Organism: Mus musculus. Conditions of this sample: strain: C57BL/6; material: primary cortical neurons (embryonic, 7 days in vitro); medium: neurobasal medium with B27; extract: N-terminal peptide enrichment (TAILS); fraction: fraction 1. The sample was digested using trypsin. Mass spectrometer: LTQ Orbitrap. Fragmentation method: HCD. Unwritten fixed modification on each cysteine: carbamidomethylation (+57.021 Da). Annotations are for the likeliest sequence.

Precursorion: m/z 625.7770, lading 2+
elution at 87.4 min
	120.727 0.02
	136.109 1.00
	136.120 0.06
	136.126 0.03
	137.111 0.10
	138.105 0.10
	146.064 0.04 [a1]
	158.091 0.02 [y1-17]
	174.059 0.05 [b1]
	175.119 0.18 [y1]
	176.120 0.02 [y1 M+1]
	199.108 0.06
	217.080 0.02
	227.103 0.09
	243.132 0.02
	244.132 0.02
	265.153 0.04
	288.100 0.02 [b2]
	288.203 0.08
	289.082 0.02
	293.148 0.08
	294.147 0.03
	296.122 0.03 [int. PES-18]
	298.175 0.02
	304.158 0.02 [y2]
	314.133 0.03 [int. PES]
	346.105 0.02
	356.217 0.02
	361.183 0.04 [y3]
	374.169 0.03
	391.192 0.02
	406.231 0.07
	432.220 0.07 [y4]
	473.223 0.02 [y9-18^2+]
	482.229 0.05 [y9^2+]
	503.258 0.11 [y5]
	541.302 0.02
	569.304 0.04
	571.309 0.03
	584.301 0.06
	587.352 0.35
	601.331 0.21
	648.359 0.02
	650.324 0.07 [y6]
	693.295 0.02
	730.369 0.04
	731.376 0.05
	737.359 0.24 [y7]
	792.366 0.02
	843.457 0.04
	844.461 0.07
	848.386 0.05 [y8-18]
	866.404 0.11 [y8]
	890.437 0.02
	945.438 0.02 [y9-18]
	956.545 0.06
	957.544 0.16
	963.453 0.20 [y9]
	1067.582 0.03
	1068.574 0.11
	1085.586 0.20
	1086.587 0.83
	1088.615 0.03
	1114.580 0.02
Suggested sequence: [+42.0106]-MNPESFAAGER
Est. probability: 0.99
Molecular formula: C52H79N15O19S; Mass error: -0.2 ppm; Intensity explained: 24%; Protein match: O-phosphoseryl-tRNA(Sec) selenium transferase (Sepsecs, Q6P6M7)